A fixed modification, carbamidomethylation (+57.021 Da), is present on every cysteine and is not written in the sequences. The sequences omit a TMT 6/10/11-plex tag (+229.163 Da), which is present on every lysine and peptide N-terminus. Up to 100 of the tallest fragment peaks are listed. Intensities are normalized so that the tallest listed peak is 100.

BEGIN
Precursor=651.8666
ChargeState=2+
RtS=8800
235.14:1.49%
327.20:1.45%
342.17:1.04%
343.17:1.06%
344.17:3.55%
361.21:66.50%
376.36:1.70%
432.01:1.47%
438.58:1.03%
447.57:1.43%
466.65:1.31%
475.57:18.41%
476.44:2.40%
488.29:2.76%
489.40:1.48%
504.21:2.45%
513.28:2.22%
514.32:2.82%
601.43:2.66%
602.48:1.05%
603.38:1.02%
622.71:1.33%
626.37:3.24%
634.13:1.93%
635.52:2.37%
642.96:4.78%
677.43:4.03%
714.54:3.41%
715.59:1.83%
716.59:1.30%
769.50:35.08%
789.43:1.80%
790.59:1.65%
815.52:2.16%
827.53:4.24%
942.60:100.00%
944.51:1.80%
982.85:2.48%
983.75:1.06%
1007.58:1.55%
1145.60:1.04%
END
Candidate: EELLLDWR
Probability: 0.99
Modifications: only the fixed ones; Theoretical neutral mass: 1301.7182 Da; Cleavages seen: 5 of 7; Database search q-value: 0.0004; Observed mass: 1301.719 Da; Stretches of unproven order: E1-E2, W7-R8
Annotation: y2-NH3 at 344.17 | y2 at 361.21 | b2 at 488.29 | b3 at 601.43 | b3 13C at 602.48 | precursor-H2O++ at 642.96 | b4 at 714.54 | b4 13C at 715.59 | y6 at 815.52 | b5 at 827.53 | b6 at 942.60

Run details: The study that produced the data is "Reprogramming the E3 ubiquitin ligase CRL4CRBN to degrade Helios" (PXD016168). Organism: Homo sapiens. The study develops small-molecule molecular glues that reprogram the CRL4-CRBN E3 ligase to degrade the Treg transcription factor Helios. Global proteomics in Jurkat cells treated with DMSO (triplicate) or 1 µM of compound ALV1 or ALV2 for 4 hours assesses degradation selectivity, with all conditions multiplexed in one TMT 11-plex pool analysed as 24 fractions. Peptides were produced with trypsin as the protease. The fragmentation method was CID, and the measurements were made on Orbitrap Fusion Lumos. Fragment tolerance: 0.5 m/z.